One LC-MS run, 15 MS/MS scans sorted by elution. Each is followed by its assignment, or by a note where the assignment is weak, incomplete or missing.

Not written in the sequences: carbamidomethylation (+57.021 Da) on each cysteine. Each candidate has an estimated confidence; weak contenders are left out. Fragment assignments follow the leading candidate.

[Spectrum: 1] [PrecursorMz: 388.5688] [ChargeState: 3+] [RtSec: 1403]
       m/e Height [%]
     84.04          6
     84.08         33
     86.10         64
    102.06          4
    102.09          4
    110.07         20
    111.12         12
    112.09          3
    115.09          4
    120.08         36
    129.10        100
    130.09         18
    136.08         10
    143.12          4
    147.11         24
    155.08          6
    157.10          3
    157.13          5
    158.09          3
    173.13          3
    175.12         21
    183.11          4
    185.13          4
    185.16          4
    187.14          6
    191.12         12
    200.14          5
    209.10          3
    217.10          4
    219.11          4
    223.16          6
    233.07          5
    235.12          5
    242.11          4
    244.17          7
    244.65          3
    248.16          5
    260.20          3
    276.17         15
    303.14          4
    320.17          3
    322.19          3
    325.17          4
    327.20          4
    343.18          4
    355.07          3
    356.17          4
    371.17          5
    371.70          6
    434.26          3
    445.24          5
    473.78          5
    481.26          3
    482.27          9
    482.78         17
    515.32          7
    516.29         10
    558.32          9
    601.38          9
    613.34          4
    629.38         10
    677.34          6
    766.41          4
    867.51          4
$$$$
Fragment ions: 147.11: y1, 248.16: y2, 482.27: y4, 867.51: y8, 434.26: y8(2+), 482.78: y9(2+), 322.19: y9(3+), 200.14: b2, 129.10: y1-18, 130.09: y1-17, 473.78: y9-18(2+), 183.11: b2-17, 242.11: int(PGS), 84.08: imm K-17, 86.10: imm L/I, 110.07: imm H
Best hit: AKPGSIKPHTK - 0.98
Elemental formula: C52H90N16O14

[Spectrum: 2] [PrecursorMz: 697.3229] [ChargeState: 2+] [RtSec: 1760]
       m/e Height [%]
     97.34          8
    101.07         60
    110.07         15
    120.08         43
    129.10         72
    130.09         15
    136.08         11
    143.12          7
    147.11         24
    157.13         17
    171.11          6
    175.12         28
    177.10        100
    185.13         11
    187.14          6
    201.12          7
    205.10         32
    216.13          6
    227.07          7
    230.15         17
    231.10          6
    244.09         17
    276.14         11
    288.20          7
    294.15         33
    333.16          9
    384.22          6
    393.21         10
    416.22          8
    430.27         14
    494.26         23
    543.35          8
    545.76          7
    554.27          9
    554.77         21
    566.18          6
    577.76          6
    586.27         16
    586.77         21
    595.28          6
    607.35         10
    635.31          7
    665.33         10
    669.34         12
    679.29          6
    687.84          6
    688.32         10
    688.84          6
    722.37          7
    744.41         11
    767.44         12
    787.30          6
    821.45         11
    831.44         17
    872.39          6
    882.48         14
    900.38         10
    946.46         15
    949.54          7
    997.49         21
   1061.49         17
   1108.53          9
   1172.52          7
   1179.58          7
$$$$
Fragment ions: 147.11: y1, 294.15: y2, 393.21: y3, 494.26: y4, 607.35: y5, 744.41: y6, 831.44: y7, 416.22: y7(2+), 946.46: y8, 1061.49: y9, 595.28: y10(2+), 205.10: b2, 333.16: b3, 787.30: b7, 900.38: b8, 129.10: y1-18, 130.09: y1-17, 230.15: y2-64, 276.14: y2-18, 430.27: y4-64, 543.35: y5-64, 767.44: y7-64, 384.22: y7-64(2+), 997.49: y9-64, 1172.52: y10-17, 586.27: y10-18(2+), 586.77: y10-17(2+), 177.10: a2, 872.39: a8, 688.32: precursor-18(2+), 201.12: int(TV), 244.09: int(QD), 101.07: imm Q, 110.07: imm H, 120.08: imm F
Best hit: GFQDN[Deamidated]SHLTVM[Oxidation]K - 0.99
Elemental formula: C59H92N16O21S

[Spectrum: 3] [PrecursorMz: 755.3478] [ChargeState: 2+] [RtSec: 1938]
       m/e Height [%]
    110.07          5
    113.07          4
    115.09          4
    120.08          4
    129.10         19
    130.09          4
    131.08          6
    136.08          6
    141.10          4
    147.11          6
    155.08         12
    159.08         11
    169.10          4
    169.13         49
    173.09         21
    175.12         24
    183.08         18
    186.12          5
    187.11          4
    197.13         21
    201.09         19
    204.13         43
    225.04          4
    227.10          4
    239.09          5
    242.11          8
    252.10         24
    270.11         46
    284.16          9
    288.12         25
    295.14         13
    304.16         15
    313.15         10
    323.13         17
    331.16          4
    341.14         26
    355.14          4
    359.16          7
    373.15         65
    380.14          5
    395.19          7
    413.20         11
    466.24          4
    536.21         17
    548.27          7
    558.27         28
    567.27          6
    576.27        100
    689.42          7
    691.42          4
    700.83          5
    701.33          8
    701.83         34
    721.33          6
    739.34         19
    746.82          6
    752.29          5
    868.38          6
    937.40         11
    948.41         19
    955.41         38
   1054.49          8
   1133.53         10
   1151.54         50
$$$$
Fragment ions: 147.11: y1, 204.13: y2, 576.27: y5, 739.34: y6, 868.38: y7, 955.41: y8, 1054.49: y9, 1151.54: y10, 201.09: b2, 288.12: b3, 359.16: b4, 129.10: y1-18, 130.09: y1-17, 186.12: y2-18, 187.11: y2-17, 937.40: y8-18, 1133.53: y10-18, 567.27: y10-18(2+), 183.08: b2-18, 270.11: b3-18, 341.14: b4-18, 173.09: a2, 331.16: a4, 131.08: int(AS-28), 141.10: int(AP-28), 155.08: int(PG), 159.08: int(AS), 169.10: int(AP), 169.13: int(PV-28), 197.13: int(PV), 284.16: int(PVS), 373.15: int(PGW[Dioxidation]), 380.14: int(SEY), 413.20: int(PVSE), 536.21: int(YPGW[Dioxidation]), 136.08: imm Y
Best hit: EASAPVSEYPGW[Dioxidation]GK - 0.85; else anything else - 0.15
Elemental formula: C67H96N16O24

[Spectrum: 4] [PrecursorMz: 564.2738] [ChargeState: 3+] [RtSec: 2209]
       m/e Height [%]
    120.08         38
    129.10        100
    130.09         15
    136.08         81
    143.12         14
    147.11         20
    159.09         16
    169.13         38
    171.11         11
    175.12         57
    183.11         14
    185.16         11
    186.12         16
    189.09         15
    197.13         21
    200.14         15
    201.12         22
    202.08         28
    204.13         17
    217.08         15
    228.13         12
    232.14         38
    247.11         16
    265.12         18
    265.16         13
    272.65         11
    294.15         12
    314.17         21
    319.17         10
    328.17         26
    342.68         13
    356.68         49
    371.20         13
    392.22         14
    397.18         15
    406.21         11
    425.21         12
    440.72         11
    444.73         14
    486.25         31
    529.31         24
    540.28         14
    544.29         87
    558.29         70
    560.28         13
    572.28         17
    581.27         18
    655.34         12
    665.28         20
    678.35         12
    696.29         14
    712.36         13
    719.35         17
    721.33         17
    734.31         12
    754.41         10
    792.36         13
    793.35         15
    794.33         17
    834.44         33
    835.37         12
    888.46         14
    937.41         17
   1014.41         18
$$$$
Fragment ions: 175.12: y1, 232.14: y2, 581.27: y5, 696.29: y6, 793.35: y7, 397.18: y7(2+), 371.20: b3, 655.34: b5, 328.17: b5(2+), 712.36: b6, 356.68: b6(2+), 406.21: b7(2+), 120.08: b2-17(2+), 319.17: b5-18(2+), 440.72: b8-18(2+), 721.33: b13-18(2+), 294.15: int(HGV)
Best hit: VRDFHGVSPN[Deamidated]SFDGR - 0.80; else VRDFHGVSPNSFDGR with an M+1 precursor - 0.10
Deamidation and a 13C precursor both add about 1 Da.

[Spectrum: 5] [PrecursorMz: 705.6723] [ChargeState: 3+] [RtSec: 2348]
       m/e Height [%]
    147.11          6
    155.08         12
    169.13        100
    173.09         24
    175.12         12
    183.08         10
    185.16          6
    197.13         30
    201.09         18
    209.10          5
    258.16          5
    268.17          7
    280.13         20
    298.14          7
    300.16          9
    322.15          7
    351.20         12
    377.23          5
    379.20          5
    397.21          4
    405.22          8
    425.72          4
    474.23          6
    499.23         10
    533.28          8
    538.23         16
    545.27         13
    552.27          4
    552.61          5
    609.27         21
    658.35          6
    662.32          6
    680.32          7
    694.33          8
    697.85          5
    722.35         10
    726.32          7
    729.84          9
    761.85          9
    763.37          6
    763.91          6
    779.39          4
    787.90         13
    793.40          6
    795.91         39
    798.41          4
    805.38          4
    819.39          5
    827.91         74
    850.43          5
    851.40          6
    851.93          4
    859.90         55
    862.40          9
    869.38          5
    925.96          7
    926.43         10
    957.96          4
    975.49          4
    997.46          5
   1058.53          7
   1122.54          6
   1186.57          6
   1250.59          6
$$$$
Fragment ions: 175.12: y1, 322.15: y2, 538.23: y4, 609.27: y5, 722.35: y6, 726.32: y12(2+), 761.85: y13(2+), 859.90: y15(2+), 957.96: y17(2+), 201.09: b2, 298.14: b3, 397.21: b4, 258.16: y2-64, 474.23: y4-64, 545.27: y5-64, 658.35: y6-64, 1250.59: y11-64, 694.33: y12-64(2+), 729.84: y13-64(2+), 827.91: y15-64(2+), 925.96: y17-64(2+), 183.08: b2-18, 280.13: b3-18, 379.20: b4-18, 173.09: a2, 268.17: int(APV), 405.22: int(PVAH), 533.28: int(PVAHQ)
Best hit: EAPVPVAHQMLGM[Dioxidation]IASEM[Oxidation]R - 0.45; else EAPVPVAHQM[Dioxidation]LGMIASEM[Oxidation]R - 0.40
The site of the modification is ambiguous.

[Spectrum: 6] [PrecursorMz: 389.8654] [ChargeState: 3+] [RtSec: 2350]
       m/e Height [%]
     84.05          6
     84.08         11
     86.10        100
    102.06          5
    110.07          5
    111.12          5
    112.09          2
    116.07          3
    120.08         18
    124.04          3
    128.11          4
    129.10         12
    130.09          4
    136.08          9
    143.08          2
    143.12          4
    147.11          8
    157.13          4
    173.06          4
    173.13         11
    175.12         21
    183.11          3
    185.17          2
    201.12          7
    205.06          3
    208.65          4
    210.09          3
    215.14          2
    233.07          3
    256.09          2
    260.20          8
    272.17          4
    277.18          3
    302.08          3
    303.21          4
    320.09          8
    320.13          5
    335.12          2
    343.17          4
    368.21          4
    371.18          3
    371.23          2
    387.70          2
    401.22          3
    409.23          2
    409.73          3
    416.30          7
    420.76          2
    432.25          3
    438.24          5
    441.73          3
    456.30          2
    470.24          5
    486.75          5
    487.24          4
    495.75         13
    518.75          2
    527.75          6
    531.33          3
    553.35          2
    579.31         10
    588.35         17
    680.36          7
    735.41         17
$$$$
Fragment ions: no ion series assigned
Best hit: no reliable match

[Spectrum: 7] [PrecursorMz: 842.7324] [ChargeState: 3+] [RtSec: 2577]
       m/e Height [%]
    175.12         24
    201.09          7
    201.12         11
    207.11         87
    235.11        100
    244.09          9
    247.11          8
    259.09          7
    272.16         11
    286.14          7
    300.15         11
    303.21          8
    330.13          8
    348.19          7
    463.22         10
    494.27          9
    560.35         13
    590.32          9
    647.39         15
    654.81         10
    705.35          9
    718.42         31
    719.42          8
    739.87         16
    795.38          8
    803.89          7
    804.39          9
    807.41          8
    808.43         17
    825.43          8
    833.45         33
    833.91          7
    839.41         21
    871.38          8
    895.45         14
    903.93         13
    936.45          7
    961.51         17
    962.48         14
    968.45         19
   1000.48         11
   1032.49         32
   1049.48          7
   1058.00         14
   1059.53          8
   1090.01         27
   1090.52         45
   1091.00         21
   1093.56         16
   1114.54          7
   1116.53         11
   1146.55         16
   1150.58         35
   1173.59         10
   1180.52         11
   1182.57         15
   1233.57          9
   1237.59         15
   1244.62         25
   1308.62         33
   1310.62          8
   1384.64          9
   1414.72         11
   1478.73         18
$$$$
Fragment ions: 303.21: y2, 560.35: y5, 647.39: y6, 718.42: y7, 833.45: y8, 961.51: y9, 1237.59: y11, 1308.62: y12, 654.81: y12(2+), 1478.73: y14, 739.87: y14(2+), 803.89: y15(2+), 839.41: y16(2+), 903.93: y17(2+), 968.45: y18(2+), 1032.49: y20(2+), 1090.01: y21(2+), 1146.55: y22(2+), 235.11: b2, 348.19: b3, 463.22: b4, 1173.59: y11-64, 1244.62: y12-64, 795.38: y15-17(2+), 807.41: y16-64(2+), 1000.48: y20-64(2+), 1058.00: y21-64(2+), 1114.54: y22-64(2+), 207.11: a2, 201.09: int(AE), 201.12: int(TV), 244.09: int(QD), 259.09: int(EE), 286.14: int(LN[Deamidated]G), 300.15: int(ALN[Deamidated]), 330.13: int(AEE), 804.39: y15(2+) M+1, 1090.52: y21(2+) M+1
Best hit: YALN[Deamidated]GAEEAQGIAM[Oxidation]EQDASGTVRK - 0.99
Elemental formula: C104H168N30O41S

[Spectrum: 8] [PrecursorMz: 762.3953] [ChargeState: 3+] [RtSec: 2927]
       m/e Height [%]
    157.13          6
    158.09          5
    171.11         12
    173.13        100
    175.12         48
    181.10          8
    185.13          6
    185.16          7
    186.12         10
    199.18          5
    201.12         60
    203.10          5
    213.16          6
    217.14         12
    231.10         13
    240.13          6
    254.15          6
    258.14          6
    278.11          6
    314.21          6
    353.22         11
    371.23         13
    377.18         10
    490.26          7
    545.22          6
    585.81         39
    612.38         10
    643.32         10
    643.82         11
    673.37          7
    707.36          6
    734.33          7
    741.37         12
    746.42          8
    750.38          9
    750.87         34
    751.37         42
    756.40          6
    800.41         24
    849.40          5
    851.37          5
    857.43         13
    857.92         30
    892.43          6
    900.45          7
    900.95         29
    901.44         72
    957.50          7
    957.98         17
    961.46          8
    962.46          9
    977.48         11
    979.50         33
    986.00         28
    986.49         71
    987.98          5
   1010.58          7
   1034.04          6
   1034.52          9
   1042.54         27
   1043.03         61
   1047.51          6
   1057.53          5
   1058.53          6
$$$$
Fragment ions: 175.12: y1, 612.38: y5, 643.32: y10(2+), 707.36: y11(2+), 750.87: y12(2+), 800.41: y13(2+), 857.92: y14(2+), 901.44: y15(2+), 957.98: y16(2+), 986.49: y17(2+), 1043.03: y18(2+), 201.12: b2, 314.21: b3, 371.23: b4, 158.09: y1-17, 849.40: y14-17(2+), 892.43: y15-18(2+), 977.48: y17-18(2+), 1034.04: y18-18(2+), 1034.52: y18-17(2+), 353.22: b4-18, 1047.51: b19-17(2+), 173.13: a2, 756.40: precursor-18(3+), 171.11: int(LG), 185.16: int(VL-28), 213.16: int(VL), 240.13: int(GLS-18), 258.14: int(GLS), 643.82: y10(2+) M+1
Best hit: TVLGLSN[Deamidated]VSQNCENRPLINR - 0.95
Elemental formula: C94H161N31O33S

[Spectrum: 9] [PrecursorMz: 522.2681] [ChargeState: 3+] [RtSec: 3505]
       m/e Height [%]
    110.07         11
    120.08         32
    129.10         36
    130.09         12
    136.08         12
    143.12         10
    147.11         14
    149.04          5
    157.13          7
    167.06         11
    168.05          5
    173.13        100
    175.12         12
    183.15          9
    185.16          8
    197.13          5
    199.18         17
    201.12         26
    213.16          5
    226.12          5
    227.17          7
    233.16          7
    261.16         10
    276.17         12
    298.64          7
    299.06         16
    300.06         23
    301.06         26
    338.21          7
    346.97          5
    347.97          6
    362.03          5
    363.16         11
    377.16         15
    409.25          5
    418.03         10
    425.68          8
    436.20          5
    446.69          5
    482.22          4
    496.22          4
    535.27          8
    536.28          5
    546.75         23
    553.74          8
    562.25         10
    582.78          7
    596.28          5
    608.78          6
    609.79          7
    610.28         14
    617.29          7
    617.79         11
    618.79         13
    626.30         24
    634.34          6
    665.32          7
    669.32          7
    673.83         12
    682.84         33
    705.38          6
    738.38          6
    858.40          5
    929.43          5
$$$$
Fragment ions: 147.11: y1, 261.16: y2, 582.78: y11(2+), 626.30: y12(2+), 682.84: y13(2+), 201.12: b2, 129.10: y1-18, 130.09: y1-17, 617.29: y12-18(2+), 617.79: y12-17(2+), 673.83: y13-18(2+), 173.13: a2
Best hit: SLLSGGAEPLEVINK + a calcium ion in place of two protons (+37.947 Da) (site open) - 0.40; else anything else - 0.60

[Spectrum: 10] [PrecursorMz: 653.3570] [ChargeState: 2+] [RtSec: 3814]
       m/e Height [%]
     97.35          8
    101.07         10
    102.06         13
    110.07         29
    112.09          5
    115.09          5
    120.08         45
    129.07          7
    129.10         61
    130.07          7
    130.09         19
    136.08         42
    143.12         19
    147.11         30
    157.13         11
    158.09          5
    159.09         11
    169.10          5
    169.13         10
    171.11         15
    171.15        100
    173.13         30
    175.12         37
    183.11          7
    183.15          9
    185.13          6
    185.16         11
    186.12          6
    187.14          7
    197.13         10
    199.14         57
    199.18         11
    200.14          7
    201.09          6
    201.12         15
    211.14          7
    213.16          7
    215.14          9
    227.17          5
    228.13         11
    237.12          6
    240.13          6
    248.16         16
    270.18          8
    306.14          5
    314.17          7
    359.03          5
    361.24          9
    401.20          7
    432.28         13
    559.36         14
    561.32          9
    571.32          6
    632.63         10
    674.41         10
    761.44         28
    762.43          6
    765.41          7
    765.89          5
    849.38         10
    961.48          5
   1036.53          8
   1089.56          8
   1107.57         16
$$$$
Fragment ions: 147.11: y1, 248.16: y2, 361.24: y3, 432.28: y4, 561.32: y5, 674.41: y6, 761.44: y7, 1036.53: y9, 1107.57: y10, 199.14: b2, 270.18: b3, 129.10: y1-18, 130.09: y1-17, 1089.56: y10-18, 171.15: a2, 228.13: int(VAG), 314.17: int(LEA), 401.20: int(SLEA), 102.06: imm E, 159.09: imm W
Best hit: VVAGW[Dioxidation]SLEALTK - 0.90
Elemental formula: C59H96N14O19

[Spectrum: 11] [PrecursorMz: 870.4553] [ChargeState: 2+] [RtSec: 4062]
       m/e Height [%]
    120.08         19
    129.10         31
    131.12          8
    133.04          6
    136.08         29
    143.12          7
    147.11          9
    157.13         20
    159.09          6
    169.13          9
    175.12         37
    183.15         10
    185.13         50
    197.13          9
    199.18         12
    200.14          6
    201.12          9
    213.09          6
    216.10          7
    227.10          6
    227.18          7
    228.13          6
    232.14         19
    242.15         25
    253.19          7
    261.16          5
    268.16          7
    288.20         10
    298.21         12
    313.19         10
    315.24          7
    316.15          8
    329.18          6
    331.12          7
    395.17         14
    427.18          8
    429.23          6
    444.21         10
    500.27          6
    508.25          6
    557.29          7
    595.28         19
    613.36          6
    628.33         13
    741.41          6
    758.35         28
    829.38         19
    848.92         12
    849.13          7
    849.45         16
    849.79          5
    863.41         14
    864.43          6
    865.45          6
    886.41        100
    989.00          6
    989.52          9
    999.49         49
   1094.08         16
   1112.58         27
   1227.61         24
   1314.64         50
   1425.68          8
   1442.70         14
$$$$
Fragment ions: 175.12: y1, 395.17: y3, 508.25: y4, 595.28: y5, 758.35: y6, 829.38: y7, 886.41: y8, 999.49: y9, 1112.58: y10, 1227.61: y11, 1314.64: y12, 1442.70: y13, 185.13: b2, 298.21: b3, 628.33: b6, 741.41: b7, 1425.68: y13-17, 157.13: a2, 199.18: int(LL-28), 201.12: int(SL), 216.10: int(QS), 227.18: int(LL), 242.15: int(LQ), 313.19: int(ALQ), 316.15: int(SDL), 331.12: int(QSD), 429.23: int(SDLL), 444.21: int(LQSD), 136.08: imm Y
Best hit: IALQSDLLGAYSLGM[Dioxidation]R - 0.60; else IAIQSDLLGAYSLGM[Dioxidation]R - 0.30
These differ only by I and L, which have the same mass.

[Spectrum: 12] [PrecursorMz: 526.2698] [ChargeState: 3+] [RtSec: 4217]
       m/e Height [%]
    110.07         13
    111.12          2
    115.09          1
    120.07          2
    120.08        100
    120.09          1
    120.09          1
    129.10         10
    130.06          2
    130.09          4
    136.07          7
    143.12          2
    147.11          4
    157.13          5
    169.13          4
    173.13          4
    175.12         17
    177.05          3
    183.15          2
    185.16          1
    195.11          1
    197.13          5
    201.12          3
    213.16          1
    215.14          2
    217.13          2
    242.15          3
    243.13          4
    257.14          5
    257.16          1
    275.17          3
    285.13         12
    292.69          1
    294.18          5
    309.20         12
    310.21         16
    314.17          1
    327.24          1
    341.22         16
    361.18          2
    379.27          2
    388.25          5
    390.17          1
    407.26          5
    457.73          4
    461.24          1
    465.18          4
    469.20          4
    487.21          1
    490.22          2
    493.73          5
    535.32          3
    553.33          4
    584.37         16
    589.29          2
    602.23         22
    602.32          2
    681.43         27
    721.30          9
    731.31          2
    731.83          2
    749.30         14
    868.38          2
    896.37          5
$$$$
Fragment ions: 147.11: y1, 275.17: y2, 388.25: y3, 584.37: y5, 292.69: y5(2+), 681.43: y6, 341.22: y6(2+), 285.13: b2, 487.21: b3, 602.23: b4, 749.30: b5, 896.37: b6, 129.10: y1-18, 130.09: y1-17, 257.16: y2-18, 469.20: b3-18, 257.14: a2, 721.30: a5, 868.38: a6, 169.13: int(PV-28), 185.16: int(VI-28), 195.11: int(PP), 197.13: int(PV), 213.16: int(VI), 242.15: int(IQ), 294.18: int(PPV), 407.26: int(PPVI), 465.18: int(FW[Oxidation]D), 535.32: int(PPVIQ), 110.07: imm H, 120.08: imm F
Best hit: HFW[Oxidation]DFFPPVIQK - 0.75; else anything else - 0.25

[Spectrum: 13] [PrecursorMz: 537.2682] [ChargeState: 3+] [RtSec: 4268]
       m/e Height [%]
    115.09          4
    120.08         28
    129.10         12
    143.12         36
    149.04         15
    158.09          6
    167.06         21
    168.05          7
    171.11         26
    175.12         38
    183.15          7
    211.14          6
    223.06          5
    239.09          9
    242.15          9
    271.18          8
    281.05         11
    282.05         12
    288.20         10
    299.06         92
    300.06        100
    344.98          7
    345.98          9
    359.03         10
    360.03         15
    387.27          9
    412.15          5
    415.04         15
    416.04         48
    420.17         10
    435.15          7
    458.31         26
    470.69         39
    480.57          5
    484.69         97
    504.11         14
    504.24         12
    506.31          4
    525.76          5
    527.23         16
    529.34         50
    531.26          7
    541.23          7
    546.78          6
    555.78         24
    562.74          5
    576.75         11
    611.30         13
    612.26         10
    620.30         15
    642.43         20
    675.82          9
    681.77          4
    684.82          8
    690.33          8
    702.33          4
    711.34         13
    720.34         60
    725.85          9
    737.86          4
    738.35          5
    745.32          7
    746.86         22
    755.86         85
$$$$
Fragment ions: 175.12: y1, 288.20: y2, 387.27: y3, 458.31: y4, 529.34: y5, 642.43: y6, 620.30: y11(2+), 684.82: y12(2+), 720.34: y13(2+), 480.57: y13(3+), 755.86: y14(2+), 504.24: y14(3+), 171.11: b2, 242.15: b3, 158.09: y1-17, 271.18: y2-17, 611.30: y11-18(2+), 675.82: y12-18(2+), 711.34: y13-18(2+), 746.86: y14-18(2+), 143.12: a2, 531.26: precursor-18(3+), 120.08: imm F
Best hit: VAAEEGFPEIAAVLR with a calcium ion in place of two protons (+37.947 Da); the site is not settled - 0.90

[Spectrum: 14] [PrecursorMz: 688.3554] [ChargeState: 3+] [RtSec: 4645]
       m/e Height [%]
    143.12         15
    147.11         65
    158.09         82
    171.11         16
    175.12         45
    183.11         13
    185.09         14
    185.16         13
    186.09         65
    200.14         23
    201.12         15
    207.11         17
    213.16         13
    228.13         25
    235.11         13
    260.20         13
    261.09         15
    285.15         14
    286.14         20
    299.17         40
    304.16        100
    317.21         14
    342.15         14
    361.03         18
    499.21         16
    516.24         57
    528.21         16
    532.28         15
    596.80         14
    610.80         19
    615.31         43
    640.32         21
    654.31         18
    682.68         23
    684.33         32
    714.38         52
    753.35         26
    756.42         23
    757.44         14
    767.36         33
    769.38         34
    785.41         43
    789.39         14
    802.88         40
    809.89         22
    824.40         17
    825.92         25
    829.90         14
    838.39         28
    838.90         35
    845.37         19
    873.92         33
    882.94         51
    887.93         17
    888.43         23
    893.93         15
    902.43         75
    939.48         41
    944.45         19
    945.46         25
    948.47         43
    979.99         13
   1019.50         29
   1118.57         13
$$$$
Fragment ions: 147.11: y1, 260.20: y2, 317.21: y3, 756.42: y8, 684.33: y13(2+), 769.38: y15(2+), 825.92: y16(2+), 882.94: y17(2+), 939.48: y18(2+), 186.09: b2, 299.17: b3, 873.92: y17-18(2+), 158.09: a2, 682.68: precursor-17(3+), 285.15: int(NIG)
Best hit: NAINIGLPIFESPEAAAGIK + a calcium ion in place of two protons (+37.947 Da) (site open) - 0.40; else anything else - 0.60

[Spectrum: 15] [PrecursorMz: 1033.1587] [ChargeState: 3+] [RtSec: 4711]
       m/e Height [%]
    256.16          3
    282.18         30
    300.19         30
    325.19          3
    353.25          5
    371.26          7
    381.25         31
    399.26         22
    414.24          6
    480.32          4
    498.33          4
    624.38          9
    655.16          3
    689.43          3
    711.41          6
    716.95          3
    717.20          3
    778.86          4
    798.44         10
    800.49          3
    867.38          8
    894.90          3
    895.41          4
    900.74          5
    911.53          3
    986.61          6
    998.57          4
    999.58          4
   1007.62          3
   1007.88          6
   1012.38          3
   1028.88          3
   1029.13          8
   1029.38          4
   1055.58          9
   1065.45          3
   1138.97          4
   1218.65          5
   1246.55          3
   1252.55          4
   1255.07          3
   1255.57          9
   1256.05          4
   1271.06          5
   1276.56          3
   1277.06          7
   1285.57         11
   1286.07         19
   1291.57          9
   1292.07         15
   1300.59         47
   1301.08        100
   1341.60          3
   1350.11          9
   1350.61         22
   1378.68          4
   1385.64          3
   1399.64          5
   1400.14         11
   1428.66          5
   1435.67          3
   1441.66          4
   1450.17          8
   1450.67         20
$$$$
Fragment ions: 414.24: y4, 624.38: y6, 711.41: y7, 798.44: y8, 911.53: y9, 998.57: y10, 1055.58: y11, 1218.65: y12, 1378.68: y13, 1350.11: y23(2+), 1399.64: y24(2+), 1450.17: y25(2+), 300.19: b3, 399.26: b4, 498.33: b5, 1428.66: b12, 1291.57: y22-18(2+), 1292.07: y22-17(2+), 1341.60: y23-17(2+), 1441.66: y25-17(2+), 282.18: b3-18, 381.25: b4-18, 480.32: b5-18, 371.26: a4, 325.19: int(PNL), 1350.61: y23(2+) M+1, 1400.14: y24(2+) M+1, 1450.67: y25(2+) M+1
Best hit: VVTVVPNLFYEEQYCYGSLSSPLPAAR + a calcium ion in place of two protons (+37.947 Da) (site open) - 0.90

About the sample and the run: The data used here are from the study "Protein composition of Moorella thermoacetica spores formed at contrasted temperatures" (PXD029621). organism=Moorella thermoacetica ATCC 39073. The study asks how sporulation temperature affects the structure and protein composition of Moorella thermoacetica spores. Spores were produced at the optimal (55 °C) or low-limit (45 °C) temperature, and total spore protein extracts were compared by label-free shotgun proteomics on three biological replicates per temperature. Digestion: trypsin. Fragmentation: HCD; instrument: Exactive Plus.